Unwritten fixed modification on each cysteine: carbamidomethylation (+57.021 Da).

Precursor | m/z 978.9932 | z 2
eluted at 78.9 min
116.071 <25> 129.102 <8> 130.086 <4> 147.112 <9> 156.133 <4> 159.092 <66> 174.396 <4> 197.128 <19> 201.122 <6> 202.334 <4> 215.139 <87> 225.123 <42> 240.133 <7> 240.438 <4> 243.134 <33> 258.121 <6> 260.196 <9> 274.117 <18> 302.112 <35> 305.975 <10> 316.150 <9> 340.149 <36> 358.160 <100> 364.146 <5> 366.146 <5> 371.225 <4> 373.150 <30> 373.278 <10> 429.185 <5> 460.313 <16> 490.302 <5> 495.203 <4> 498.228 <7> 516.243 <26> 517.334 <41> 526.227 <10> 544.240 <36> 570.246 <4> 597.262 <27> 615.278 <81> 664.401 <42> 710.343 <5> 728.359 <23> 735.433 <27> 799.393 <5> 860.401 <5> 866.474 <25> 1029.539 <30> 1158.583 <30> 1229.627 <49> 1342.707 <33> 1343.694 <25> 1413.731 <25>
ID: (+42.01)-TVDWALAEYMAFGSLLK, probability 85%
Modifications: acetylation on the N-terminus
Formula: C92H137N19O26S
Theoretical neutral mass: 1955.9703 Da
Precursor error: +0.8 ppm
Bond coverage: 15 of 16
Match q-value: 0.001
Residues the ladder does not order: T1-V2
What each peak is:
ion	m/z
a1	116.071
y1-H2O	129.102
y1-NH3	130.086
y1	147.112
Imm-W	159.092
SL internal	201.122
a2	215.139
b2-H2O	225.123
b2	243.134
WA internal	258.121
y2	260.196
DW-CO internal	274.117
DW internal	302.112
b3-H2O	340.149
b3	358.160
YMA internal	366.146
GSLL internal	371.225
DWA internal	373.150
y3	373.278
y4	460.313
a4	516.243
y5	517.334
b4-H2O	526.227
b4	544.240
b5-H2O	597.262
b5	615.278
y6	664.401
b6-H2O	710.343
b6	728.359
y7	735.433
b7	799.393
y8	866.474
y9	1029.539
y10	1158.583
y11	1229.627
y12	1342.707
y13	1413.731

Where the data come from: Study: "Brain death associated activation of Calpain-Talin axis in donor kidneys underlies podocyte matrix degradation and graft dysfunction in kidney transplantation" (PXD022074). Organism of origin: Homo sapiens. Recorded for this sample: run type: fraction series; material: kidney cortex biopsy, pooled; fraction: gel slice 07. Proteolysis: trypsin. Data acquired on Q Exactive HF.